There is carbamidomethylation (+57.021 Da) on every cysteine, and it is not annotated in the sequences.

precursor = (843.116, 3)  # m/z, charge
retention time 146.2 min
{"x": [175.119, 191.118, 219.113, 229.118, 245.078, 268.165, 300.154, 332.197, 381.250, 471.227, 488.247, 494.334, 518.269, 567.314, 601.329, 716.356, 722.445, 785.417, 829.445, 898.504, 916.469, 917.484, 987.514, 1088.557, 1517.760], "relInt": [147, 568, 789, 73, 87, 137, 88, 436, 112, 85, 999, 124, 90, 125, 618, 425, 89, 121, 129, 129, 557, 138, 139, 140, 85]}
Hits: {"AFLADPAVLILDEATASLDIPSER": "confident, 99%"}
Modifications: none; Backbone bonds with an ion: 13 of 23; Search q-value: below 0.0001; Stretches of unproven order: A1-F2, A4-D5, P6-V8, I10-A14, P21-E23
Peak assignments:
* 175.119 = y1
* 488.247 = y4
* 601.329 = y5
* 716.356 = y6
* 829.445 = y7
* 916.469 = y8
* 987.514 = y9
* 1088.557 = y10
* 219.113 = b2
* 332.197 = b3
* 518.269 = b5
* 785.417 = b8
* 898.504 = b9
* 471.227 = y4-NH3
* 191.118 = a2
* 229.118 = internal LD
* 245.078 = internal DE
* 268.165 = internal PAV
* 300.154 = internal LAD
* 381.250 = internal PAVL
* 494.334 = internal PAVLI

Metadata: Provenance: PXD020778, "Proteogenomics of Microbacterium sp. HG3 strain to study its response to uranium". Derived from Microbacterium sp. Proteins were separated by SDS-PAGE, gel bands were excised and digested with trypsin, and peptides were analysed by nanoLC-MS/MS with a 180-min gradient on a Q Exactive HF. Experimental condition: strain: HG3. Protease: trypsin. The mass spectrometer used for acquisition was Q Exactive HF.